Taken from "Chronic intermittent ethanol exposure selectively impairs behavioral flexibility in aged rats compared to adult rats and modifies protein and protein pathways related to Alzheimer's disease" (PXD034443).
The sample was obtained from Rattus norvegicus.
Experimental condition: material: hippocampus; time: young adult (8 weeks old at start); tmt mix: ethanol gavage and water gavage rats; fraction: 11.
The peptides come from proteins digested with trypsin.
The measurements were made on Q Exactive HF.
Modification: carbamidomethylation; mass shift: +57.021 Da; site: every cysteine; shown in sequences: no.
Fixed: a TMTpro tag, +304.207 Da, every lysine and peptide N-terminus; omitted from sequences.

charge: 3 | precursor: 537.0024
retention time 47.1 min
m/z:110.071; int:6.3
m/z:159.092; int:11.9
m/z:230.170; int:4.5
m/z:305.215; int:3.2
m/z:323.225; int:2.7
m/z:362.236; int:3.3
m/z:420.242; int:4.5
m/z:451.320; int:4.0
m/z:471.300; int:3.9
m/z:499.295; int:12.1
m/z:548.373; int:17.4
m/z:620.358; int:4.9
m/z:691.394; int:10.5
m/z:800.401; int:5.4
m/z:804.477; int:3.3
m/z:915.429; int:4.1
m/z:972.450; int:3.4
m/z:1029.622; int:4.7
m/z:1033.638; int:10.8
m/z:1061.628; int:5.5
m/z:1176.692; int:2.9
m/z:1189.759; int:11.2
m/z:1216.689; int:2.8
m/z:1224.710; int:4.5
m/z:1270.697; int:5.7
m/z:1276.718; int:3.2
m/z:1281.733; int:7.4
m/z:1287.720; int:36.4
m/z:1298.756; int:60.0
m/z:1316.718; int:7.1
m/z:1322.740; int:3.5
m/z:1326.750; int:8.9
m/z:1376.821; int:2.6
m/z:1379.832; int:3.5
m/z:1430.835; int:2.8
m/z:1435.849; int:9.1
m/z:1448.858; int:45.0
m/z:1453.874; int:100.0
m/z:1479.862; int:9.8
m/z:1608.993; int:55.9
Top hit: DSLALTRPK [fairly high, 90%]
Molecular formula: C59[13C]14H127N15[15N]4O20; Calculated mass: 1607.9856 Da; Mass error: -0.1 ppm; Matched intensity: 26%; Bonds covered: 6 of 8; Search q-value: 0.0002; From protein: Sortilin-related receptor (Sorl1, P0DSP1); Taxon: Rattus norvegicus; Neutral mass: 1607.985 Da; Order not shown by the fragments: S2-L3, T6-R7
Peak annotations: 305.215: tag ion, 420.242: b(1), 451.320: y(1), 548.373: y(2), 620.358: b(3), 691.394: b(4), 804.477: b(5), 1033.638: a(7), 1061.628: b(7), 1189.759: y(8), 1608.993: prec